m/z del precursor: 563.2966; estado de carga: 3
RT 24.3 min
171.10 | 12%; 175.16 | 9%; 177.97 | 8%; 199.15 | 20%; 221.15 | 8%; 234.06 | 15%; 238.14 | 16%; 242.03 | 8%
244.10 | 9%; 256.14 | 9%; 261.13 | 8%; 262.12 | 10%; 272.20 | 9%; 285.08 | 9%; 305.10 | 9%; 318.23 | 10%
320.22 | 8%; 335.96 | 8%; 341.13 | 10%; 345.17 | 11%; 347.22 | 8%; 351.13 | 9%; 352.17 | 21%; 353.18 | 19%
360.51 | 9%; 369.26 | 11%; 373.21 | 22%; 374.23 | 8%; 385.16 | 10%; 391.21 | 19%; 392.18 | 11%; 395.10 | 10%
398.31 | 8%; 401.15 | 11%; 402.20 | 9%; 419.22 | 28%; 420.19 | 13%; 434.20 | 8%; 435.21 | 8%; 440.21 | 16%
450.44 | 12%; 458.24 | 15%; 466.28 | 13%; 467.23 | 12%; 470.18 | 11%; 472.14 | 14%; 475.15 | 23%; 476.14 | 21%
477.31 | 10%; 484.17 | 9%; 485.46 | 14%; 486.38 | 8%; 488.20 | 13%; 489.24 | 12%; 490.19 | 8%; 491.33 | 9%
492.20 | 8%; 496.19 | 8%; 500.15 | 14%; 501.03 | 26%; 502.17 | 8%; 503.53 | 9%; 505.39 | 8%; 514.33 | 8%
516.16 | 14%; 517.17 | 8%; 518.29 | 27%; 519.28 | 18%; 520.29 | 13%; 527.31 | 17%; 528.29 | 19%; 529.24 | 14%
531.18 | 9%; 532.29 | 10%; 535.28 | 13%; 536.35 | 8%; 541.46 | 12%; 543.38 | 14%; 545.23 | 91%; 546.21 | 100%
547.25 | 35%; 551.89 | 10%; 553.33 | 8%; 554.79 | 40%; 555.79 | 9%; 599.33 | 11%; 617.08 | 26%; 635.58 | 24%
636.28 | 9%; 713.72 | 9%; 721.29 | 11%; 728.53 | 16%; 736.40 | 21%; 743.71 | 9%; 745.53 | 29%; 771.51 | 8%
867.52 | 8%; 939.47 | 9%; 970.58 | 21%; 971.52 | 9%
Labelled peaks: 373.21 -> y3; 736.40 -> y6; 970.58 -> y8; 635.58 -> y11(2+); 745.53 -> y13(2+); 199.15 -> b2; 256.14 -> b3; 419.22 -> b4; 518.29 -> b5; 771.51 -> b14(2+); 238.14 -> b3-18; 599.33 -> b6-18; 171.10 -> a2; 527.31 -> b10(2+) or y9-18(2+); 374.23 -> y3 isotope; 971.52 -> y8 isotope
Top candidate: TPGYVVTPHTM[Oxidation]N[Deamidated]LLK (good)
Modified residues: oxidation on M11 and deamidation on N12
Calculated monoisotopic mass: 1686.8651 Da
Precursor error: +1.7 ppm
Share of listed intensity explained: 19%
Bonds covered: 8 of 14
Neutral mass: 1686.868 Da
Residues whose order the peaks leave open: T1-P2, V6-T7, P8-H9, T10-N12

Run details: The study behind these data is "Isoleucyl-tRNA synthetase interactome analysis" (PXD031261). The biological material was derived from Homo sapiens. Conditions of this sample: strain: HEK293T; material: cells; extract: anti-Flag affinity purification eluate, in-gel tryptic digest. Enzyme: trypsin. Recorded with CID fragmentation (instrument: Orbitrap Fusion Lumos). MS2 resolution: low (0.5 m/z tolerance).